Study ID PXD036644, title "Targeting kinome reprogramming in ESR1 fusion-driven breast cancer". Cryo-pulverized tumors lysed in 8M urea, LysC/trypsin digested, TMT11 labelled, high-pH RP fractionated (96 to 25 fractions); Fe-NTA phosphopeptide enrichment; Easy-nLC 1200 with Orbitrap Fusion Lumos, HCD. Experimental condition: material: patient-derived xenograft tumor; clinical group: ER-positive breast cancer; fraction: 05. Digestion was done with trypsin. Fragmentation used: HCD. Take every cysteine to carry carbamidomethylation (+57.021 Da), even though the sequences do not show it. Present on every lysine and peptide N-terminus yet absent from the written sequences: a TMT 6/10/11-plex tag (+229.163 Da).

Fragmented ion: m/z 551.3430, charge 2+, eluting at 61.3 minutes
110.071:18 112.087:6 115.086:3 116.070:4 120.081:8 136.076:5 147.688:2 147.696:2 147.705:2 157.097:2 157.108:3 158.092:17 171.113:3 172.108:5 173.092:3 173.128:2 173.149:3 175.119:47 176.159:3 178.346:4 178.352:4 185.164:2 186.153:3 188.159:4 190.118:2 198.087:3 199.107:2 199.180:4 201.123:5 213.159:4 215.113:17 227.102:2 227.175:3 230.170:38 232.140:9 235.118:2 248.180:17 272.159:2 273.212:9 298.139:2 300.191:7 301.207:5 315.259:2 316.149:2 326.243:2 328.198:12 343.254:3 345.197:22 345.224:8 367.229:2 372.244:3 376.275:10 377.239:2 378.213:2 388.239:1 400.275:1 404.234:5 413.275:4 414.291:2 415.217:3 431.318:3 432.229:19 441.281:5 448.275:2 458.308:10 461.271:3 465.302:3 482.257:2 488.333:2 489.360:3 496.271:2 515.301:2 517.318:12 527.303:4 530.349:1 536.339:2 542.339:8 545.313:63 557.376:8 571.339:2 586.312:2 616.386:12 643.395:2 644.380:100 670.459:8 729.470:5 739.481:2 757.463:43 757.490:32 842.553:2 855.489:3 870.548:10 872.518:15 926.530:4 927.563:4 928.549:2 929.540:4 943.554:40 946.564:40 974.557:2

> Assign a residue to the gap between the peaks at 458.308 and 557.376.
A difference of 99.068 is observed; it matches valine (V), residue mass 99.068.

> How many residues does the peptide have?
It has 8 residues.

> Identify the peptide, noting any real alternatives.
DSLVLLGR (prob. 0.99)

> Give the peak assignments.
644.380 = b_4 | 545.313 = b_3 | 175.119 = y_1 | 757.463 = b_5 | 230.170 = intact tag | 757.490 = y_7 | 345.197 = b_1 | 432.229 = b_2 | 215.113 = y_2-NH3 | 158.092 = y_1-NH3 | 517.318 = a_3 | 616.386 = a_4 | 328.198 = y_3-NH3 | 458.308 = y_4 | 870.548 = b_6 | 232.140 = y_2 | 557.376 = y_5 | 542.339 = prec-H2O++ | 670.459 = y_6 | 345.224 = y_3 | 300.191 = internal SLV | 112.087 = imm(R-NH3) | 404.234 = a_2 | 201.123 = internal SL | 729.470 = a_5 | 441.281 = y_4-NH3 | 199.180 = internal LL-CO | 213.159 = internal LV | 927.563 = b_7 | 413.275 = internal SLVL | 527.303 = b_3-H2O | 171.113 = internal LG | 157.108 = y_1-H2O | 227.175 = internal LL | 185.164 = internal LV-CO | 739.481 = y_7-H2O | 326.243 = internal LVL | 842.553 = a_6 | 173.128 = internal SL-CO